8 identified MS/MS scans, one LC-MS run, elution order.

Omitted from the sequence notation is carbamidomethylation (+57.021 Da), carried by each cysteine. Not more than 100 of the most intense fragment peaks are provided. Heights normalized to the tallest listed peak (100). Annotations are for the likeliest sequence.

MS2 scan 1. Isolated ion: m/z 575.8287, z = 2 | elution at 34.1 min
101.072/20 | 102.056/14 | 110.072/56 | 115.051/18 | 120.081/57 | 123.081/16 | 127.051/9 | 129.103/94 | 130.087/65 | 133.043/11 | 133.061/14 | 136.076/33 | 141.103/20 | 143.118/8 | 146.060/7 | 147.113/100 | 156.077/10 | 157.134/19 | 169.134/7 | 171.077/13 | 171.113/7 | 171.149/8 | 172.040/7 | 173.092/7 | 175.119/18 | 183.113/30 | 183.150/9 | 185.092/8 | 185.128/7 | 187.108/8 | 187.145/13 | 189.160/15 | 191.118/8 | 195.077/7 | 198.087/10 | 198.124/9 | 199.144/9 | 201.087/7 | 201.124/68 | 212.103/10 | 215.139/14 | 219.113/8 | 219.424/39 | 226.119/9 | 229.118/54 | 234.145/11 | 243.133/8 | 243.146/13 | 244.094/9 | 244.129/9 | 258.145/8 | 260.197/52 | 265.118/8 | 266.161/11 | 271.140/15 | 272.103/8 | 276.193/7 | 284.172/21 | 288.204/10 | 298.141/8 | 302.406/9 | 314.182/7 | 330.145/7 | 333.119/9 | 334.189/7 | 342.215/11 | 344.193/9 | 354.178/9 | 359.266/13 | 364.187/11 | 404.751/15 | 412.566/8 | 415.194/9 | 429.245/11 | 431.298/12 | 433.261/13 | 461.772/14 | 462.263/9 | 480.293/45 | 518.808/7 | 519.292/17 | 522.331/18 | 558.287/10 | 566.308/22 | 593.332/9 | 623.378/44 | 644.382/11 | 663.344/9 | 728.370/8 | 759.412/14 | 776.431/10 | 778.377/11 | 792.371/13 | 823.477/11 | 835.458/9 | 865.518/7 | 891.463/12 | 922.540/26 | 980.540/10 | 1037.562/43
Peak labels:
| m/z | ion |
|---|---|
| 129.103 | y1-H2O |
| 130.087 | y1-NH3 |
| 136.076 | imm(Y) |
| 147.113 | y1 |
| 201.124 | a2 |
| 229.118 | b2 |
| 258.145 | a3 |
| 260.197 | y2 |
| 359.266 | y3 |
| 364.187 | int TYV |
| 415.194 | int DGK[+114.0429] |
| 433.261 | y6^2 |
| 461.772 | y7^2 |
| 519.292 | y8^2 |
| 522.331 | y4 |
| 623.378 | y5 |
| 865.518 | y6 |
| 891.463 | b7 |
| 922.540 | y7 |
| 1037.562 | y8 |
Ranking:
1) IDGK[+114.0429]TYVIK: 99%
Organism: Homo sapiens

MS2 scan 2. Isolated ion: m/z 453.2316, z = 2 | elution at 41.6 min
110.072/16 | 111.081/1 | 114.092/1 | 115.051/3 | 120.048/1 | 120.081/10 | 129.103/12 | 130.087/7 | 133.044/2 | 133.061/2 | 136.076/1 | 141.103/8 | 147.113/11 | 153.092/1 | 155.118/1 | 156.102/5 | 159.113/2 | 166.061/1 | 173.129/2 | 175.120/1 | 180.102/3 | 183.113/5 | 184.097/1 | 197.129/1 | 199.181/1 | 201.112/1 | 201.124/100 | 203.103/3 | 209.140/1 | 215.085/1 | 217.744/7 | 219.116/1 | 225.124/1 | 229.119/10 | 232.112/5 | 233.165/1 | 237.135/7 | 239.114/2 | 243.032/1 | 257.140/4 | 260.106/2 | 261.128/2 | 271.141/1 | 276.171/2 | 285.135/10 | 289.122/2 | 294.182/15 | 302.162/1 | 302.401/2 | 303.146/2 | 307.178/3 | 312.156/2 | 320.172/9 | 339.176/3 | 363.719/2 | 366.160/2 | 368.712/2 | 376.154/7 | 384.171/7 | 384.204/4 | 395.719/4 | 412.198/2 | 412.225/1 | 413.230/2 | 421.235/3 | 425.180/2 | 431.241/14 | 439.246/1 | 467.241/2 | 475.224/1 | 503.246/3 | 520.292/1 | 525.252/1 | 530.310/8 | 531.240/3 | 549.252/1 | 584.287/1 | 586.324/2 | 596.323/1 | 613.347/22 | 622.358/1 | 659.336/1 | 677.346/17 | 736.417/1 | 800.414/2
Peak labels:
| m/z | ion |
|---|---|
| 110.072 | imm(H) |
| 120.081 | imm(F) |
| 129.103 | y1-H2O |
| 130.087 | y1-NH3 |
| 147.113 | y1 |
| 201.124 | a2 |
| 209.140 | int VH-CO |
| 229.119 | b2 |
| 237.135 | int VH |
| 257.140 | int HF-CO |
| 261.128 | int IM[+15.9949] |
| 276.171 | y2-H2O |
| 285.135 | int HF |
| 294.182 | y2 |
| 307.178 | y5-CH4SO^2 |
| 312.156 | b3-CH4SO |
| 339.176 | y5^2 |
| 363.719 | y6-CH4SO^2 |
| 376.154 | b3 |
| 384.171 | int M[+15.9949]VH |
| 384.204 | int VHF |
| 395.719 | y6^2 |
| 413.230 | y3-H2O |
| 421.235 | prec-CH4SO^2 |
| 431.241 | y3 |
| 475.224 | b4 |
| 530.310 | y4 |
| 531.240 | int M[+15.9949]VHF |
| 613.347 | y5-CH4SO |
| 677.346 | y5 |
Ranking:
1) DIM[+15.9949]VHFK: 99%
Organism: Homo sapiens

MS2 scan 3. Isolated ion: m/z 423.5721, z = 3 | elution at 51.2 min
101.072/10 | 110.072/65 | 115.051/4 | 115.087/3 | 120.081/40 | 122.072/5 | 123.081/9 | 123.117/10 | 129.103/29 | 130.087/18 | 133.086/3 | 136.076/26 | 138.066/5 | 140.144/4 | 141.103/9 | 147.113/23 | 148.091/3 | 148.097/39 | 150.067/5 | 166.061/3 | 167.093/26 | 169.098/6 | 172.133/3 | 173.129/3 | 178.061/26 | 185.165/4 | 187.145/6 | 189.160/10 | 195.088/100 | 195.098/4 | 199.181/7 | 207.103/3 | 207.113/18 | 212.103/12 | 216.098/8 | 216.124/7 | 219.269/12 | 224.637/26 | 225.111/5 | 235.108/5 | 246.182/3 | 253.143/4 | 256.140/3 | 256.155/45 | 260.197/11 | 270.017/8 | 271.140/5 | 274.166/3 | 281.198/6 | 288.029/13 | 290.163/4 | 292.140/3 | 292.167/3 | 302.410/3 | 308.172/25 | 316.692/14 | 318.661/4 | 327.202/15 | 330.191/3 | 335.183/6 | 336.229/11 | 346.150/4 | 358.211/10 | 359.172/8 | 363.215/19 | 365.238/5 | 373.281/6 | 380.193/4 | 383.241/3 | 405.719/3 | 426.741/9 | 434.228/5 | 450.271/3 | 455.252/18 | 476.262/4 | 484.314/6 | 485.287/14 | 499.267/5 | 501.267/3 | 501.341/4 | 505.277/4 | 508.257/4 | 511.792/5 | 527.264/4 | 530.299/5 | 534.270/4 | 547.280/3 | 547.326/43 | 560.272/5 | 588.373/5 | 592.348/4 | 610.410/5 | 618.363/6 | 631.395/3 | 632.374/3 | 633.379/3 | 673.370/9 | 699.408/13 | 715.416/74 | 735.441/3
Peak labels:
| m/z | ion |
|---|---|
| 101.072 | imm(Q) |
| 120.081 | imm(F) |
| 129.103 | y1-H2O |
| 130.087 | y1-NH3 |
| 136.076 | imm(Y) |
| 147.113 | y1 |
| 187.145 | y3^2 |
| 260.197 | y2 |
| 373.281 | y3 |
| 484.314 | y4-NH3 |
| 501.341 | y4 |
| 534.270 | b3 |
| 588.373 | y5 |
| 735.441 | y6 |
Ranking:
1) YK[+114.0429]QFSQILK: 90%
Organism: Homo sapiens

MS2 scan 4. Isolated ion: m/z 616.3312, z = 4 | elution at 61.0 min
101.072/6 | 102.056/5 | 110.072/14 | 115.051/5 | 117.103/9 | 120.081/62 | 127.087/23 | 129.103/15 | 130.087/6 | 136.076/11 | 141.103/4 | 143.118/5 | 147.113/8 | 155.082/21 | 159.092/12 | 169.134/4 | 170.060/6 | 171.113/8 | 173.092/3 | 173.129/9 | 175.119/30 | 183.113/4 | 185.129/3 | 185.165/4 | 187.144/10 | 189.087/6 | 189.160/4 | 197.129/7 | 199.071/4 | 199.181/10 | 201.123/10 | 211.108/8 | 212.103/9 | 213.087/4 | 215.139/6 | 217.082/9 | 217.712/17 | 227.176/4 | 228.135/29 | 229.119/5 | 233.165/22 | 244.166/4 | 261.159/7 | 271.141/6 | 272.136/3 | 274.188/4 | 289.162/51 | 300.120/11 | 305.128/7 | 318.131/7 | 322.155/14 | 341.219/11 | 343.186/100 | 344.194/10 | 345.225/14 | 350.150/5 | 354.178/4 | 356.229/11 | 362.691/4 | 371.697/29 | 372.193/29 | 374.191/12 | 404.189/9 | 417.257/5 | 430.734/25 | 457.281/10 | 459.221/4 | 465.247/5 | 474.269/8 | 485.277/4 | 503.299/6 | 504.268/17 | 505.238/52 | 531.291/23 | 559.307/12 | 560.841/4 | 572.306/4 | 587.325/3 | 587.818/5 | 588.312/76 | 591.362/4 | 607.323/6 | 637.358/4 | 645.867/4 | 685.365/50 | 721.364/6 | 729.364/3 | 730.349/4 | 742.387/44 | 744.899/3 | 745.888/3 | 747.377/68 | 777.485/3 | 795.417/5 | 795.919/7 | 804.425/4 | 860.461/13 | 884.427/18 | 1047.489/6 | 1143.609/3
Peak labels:
| m/z | ion |
|---|---|
| 101.072 | imm(Q) |
| 102.056 | imm(E) |
| 110.072 | imm(H) |
| 175.119 | y1 |
| 211.108 | b2-NH3 |
| 212.103 | int GPG |
| 228.135 | b2 |
| 274.188 | y2 |
| 300.120 | int SET-H2O |
| 318.131 | int SET |
| 341.219 | b3 |
| 343.186 | y7^2 |
| 345.225 | y3 |
| 362.691 | y8-H2O^2 |
| 371.697 | y8^2 |
| 417.257 | b6^2 |
| 474.269 | y4 |
| 531.291 | y5 |
| 587.325 | b9-H2O^2 |
| 587.818 | b9-NH3^2 |
| 588.312 | y6 |
| 591.362 | b5 |
| 645.867 | b10^2 |
| 685.365 | y7 |
| 742.387 | y8 |
| 744.899 | b12-H2O^2 |
| 795.417 | b13-H2O^2 |
| 795.919 | b13-NH3^2 |
| 804.425 | b13^2 |
Ranking:
1) VQLLHK[+114.0429]EQTVSETLGPGGEAVR: 99%
Organism: Homo sapiens
Probably co-isolated: WYYNAAGFNK, charge 2, m/z 617.29; its peaks: y1 147.113, b2 350.150, y4 465.247, y6 607.323, y7 721.364, y8 884.427, y9 1047.489

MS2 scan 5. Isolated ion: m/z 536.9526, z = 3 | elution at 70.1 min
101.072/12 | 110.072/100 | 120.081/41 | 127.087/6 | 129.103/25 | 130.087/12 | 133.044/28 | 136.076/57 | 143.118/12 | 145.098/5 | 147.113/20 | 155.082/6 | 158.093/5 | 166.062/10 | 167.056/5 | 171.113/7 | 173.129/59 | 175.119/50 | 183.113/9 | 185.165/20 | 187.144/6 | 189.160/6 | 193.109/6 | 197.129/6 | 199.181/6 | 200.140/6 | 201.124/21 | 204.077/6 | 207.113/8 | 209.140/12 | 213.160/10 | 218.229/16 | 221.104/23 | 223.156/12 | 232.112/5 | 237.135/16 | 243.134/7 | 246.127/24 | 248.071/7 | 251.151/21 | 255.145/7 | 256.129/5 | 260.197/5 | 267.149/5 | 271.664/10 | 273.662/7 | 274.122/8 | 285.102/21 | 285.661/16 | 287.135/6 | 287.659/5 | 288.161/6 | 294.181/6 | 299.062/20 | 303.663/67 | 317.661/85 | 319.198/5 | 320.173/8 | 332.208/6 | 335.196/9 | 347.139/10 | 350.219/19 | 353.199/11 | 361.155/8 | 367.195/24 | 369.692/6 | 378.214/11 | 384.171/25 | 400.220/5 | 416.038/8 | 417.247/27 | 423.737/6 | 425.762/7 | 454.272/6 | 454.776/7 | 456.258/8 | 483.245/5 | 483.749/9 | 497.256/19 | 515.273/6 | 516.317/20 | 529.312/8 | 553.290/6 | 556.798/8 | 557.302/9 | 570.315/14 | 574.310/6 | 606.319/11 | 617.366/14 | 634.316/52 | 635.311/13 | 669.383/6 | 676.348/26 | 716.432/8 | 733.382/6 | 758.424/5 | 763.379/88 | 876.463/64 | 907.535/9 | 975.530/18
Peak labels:
| m/z | ion |
|---|---|
| 110.072 | imm(H) |
| 133.044 | imm(C(cam)) |
| 158.093 | y1-NH3 |
| 173.129 | int LS-CO |
| 175.119 | y1 |
| 183.113 | int LS-H2O |
| 185.165 | int VL-CO |
| 201.124 | int LS |
| 209.140 | int HV-CO |
| 213.160 | int VL |
| 221.104 | b2-CH4SO |
| 223.156 | int LH-CO |
| 237.135 | int HV |
| 243.134 | int IE |
| 248.071 | int SC |
| 251.151 | int LH |
| 285.102 | b2 |
| 287.135 | y2-NH3 |
| 317.661 | b5^2 |
| 320.173 | b3-CH4SO |
| 347.139 | int SCV |
| 350.219 | int HVL |
| 361.155 | int LSC |
| 367.195 | b6^2 |
| 384.171 | b3 |
| 400.220 | y3-NH3 |
| 417.247 | y3 |
| 423.737 | b7^2 |
| 497.256 | b4 |
| 516.317 | y4 |
| 556.798 | y9^2 |
| 557.302 | y9^2+i |
| 570.315 | b5-CH4SO |
| 606.319 | a5 |
| 634.316 | b5 |
| 669.383 | b6-CH4SO |
| 676.348 | y5 |
| 733.382 | b6 |
| 763.379 | y6 |
| 876.463 | y7 |
| 975.530 | y8 |
Ranking:
1) M[+15.9949]HVLHVLSCVIER: 99%
Organism: Homo sapiens

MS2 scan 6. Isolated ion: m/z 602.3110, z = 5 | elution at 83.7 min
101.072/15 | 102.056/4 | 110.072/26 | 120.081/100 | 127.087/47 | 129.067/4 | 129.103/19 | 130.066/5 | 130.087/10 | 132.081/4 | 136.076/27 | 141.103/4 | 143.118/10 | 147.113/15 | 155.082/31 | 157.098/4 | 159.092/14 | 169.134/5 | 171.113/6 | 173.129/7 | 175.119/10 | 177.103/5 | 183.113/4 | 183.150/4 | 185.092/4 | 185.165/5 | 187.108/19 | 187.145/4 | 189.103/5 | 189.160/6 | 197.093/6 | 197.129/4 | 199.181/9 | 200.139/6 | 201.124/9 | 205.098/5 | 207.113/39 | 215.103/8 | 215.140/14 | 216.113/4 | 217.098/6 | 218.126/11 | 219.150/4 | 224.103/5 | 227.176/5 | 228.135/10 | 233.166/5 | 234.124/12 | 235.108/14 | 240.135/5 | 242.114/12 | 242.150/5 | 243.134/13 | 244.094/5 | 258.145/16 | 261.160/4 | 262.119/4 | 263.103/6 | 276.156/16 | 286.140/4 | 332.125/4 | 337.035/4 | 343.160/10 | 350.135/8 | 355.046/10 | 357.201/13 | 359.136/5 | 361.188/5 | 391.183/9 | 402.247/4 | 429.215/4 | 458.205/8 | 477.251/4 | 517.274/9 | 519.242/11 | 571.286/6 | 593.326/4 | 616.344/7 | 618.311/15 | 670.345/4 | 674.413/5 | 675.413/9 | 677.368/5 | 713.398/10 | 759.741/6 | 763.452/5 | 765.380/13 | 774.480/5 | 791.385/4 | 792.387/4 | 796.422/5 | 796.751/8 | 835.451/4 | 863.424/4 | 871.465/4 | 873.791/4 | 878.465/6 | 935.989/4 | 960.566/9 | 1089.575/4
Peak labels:
| m/z | ion |
|---|---|
| 101.072 | imm(Q) |
| 102.056 | imm(E) |
| 110.072 | imm(H) |
| 120.081 | imm(F) |
| 127.087 | a2 |
| 129.103 | y1-H2O |
| 130.066 | y2-NH3^2 |
| 130.087 | y1-NH3 |
| 147.113 | y1 |
| 155.082 | b2 |
| 224.103 | b3-H2O |
| 242.114 | b3 |
| 258.145 | y2-H2O |
| 276.156 | y2 |
| 332.125 | int SFD-H2O |
| 343.160 | int DVQ |
| 350.135 | int SFD |
| 391.183 | y3 |
| 519.242 | y4 |
| 618.311 | y5 |
| 759.741 | y20^3 |
| 765.380 | y6 |
| 835.451 | y22^3 |
| 871.465 | y15^2 |
| 873.791 | y23^3 |
| 878.465 | y7 |
| 935.989 | y16^2 |
| 1089.575 | y19^2 |
Ranking:
1) GPSFDVQVGLHELLGHGSGK[+114.0429]LFVQDEK: 99%
Organism: Homo sapiens

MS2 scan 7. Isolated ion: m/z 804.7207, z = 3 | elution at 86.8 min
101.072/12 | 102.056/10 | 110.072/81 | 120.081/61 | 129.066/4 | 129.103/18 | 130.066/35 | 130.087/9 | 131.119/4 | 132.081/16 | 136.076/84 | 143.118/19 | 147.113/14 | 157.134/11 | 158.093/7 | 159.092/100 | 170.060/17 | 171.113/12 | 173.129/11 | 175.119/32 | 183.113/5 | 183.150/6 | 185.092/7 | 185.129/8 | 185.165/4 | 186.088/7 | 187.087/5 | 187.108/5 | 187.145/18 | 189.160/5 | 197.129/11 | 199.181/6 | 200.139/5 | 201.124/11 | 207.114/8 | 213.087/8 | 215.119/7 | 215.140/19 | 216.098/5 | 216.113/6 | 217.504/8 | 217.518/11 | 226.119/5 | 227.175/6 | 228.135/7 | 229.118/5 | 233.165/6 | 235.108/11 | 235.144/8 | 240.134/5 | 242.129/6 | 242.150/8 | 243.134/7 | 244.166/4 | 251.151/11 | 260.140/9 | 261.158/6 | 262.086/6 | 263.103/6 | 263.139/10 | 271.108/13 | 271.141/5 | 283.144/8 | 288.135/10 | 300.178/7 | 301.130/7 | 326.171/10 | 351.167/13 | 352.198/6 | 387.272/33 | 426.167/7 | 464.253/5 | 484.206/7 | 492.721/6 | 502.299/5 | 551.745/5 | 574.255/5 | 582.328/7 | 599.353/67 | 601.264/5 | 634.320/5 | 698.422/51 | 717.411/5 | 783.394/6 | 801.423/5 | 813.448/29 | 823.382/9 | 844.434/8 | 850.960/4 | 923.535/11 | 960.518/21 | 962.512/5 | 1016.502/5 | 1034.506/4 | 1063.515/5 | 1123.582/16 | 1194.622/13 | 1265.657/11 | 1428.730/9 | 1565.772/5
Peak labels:
| m/z | ion |
|---|---|
| 110.072 | imm(H) |
| 120.081 | imm(F) |
| 136.076 | imm(Y) |
| 157.134 | int AL-CO |
| 158.093 | y1-NH3 |
| 159.092 | imm(W) |
| 175.119 | y1 |
| 185.092 | int PD-CO |
| 185.129 | int AL |
| 186.088 | int NA |
| 197.129 | int VP |
| 201.124 | int DL-CO |
| 207.114 | int YA-CO |
| 213.087 | int PD |
| 216.098 | int TN |
| 229.118 | int DL |
| 235.108 | int YA |
| 251.151 | int LH |
| 260.140 | a2 |
| 262.086 | int NM[+15.9949] |
| 263.103 | int FD |
| 288.135 | b2 |
| 300.178 | y5^2 |
| 301.130 | int HY |
| 326.171 | int PDL |
| 387.272 | y3 |
| 426.167 | int YFD |
| 484.206 | b8-NH3^2 |
| 492.721 | b8^2 |
| 502.299 | y4 |
| 574.255 | b9^2 |
| 582.328 | y5-NH3 |
| 599.353 | y5 |
| 601.264 | b10-NH3^2 |
| 698.422 | y6 |
| 783.394 | y13^2 |
| 813.448 | y7 |
| 960.518 | y8 |
| 1123.582 | y9 |
| 1194.622 | y10 |
| 1265.657 | y11 |
| 1428.730 | y12 |
| 1565.772 | y13 |
Ranking:
1) WTNM[+15.9949]NALHYAAYFDVPDLVR: 99%
Organism: Homo sapiens

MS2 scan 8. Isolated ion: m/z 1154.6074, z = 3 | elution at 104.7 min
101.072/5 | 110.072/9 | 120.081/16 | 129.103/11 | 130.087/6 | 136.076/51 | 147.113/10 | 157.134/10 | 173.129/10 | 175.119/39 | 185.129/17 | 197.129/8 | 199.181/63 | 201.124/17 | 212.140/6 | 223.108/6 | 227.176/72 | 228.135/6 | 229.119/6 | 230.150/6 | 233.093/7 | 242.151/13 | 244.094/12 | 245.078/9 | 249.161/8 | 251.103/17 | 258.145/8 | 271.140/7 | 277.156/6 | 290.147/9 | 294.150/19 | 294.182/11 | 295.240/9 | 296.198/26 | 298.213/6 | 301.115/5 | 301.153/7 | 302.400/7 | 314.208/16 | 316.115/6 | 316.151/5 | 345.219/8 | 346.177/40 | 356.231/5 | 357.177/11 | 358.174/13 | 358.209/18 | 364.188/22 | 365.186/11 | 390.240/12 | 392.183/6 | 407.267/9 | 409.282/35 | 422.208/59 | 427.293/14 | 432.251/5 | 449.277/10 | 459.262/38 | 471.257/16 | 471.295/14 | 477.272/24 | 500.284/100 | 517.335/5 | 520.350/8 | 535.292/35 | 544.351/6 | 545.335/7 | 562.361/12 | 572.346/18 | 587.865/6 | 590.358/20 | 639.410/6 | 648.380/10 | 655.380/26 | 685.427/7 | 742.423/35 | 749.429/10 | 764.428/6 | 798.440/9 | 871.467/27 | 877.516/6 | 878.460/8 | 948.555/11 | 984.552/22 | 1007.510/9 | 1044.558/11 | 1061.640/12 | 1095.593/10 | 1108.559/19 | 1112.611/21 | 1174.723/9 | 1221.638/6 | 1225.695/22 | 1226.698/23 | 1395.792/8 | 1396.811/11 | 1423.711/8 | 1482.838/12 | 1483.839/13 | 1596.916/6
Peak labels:
| m/z | ion |
|---|---|
| 101.072 | imm(Q) |
| 120.081 | imm(F) |
| 136.076 | imm(Y) |
| 173.129 | int SL-CO |
| 175.119 | y1 |
| 199.181 | a2 |
| 201.124 | int SL |
| 223.108 | int YS-CO |
| 227.176 | b2 |
| 228.135 | int IN |
| 229.119 | int ID |
| 233.093 | int YS-H2O |
| 242.151 | int IQ |
| 244.094 | int NE |
| 249.161 | int LY-CO |
| 251.103 | int YS |
| 258.145 | int LSG |
| 277.156 | int LY |
| 290.147 | y2 |
| 296.198 | int SLI-H2O |
| 301.115 | int DGQ |
| 314.208 | int SLI |
| 316.151 | int IDS |
| 346.177 | int LYS-H2O |
| 357.177 | int INE |
| 364.188 | int LYS |
| 390.240 | b3 |
| 449.277 | a4 |
| 459.262 | b4-H2O |
| 477.272 | b4 |
| 500.284 | y4 |
| 562.361 | a5 |
| 572.346 | b5-H2O |
| 590.358 | b5 |
| 685.427 | b6-H2O |
| 742.423 | y5 |
| 871.467 | y6 |
| 984.552 | y7 |
| 1095.593 | y8-NH3 |
| 1112.611 | y8 |
| 1225.695 | y9 |
| 1226.698 | y9+i |
| 1395.792 | y11 |
| 1423.711 | b13 |
| 1482.838 | y12 |
| 1483.839 | y12+i |
Ranking:
1) ILYSLIDSADGQFSINELSGIIQLEK[+114.0429]PLDR: 99%
Organism: Homo sapiens

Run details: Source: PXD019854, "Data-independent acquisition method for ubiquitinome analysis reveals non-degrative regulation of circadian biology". Biological source: Homo sapiens. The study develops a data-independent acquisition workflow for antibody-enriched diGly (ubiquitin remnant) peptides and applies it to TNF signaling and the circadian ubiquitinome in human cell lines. Experimental condition: strain: U2OS; material: cells; treatment: MG132 (proteasome inhibitor); dose: 10 µM; time: 4 h; medium: DMEM with 10% fetal bovine serum; extract: diGly (K-ε-GG) antibody enrichment; fraction: pool P1. The digest was prepared with trypsin. Run on Q Exactive, fragmented with HCD.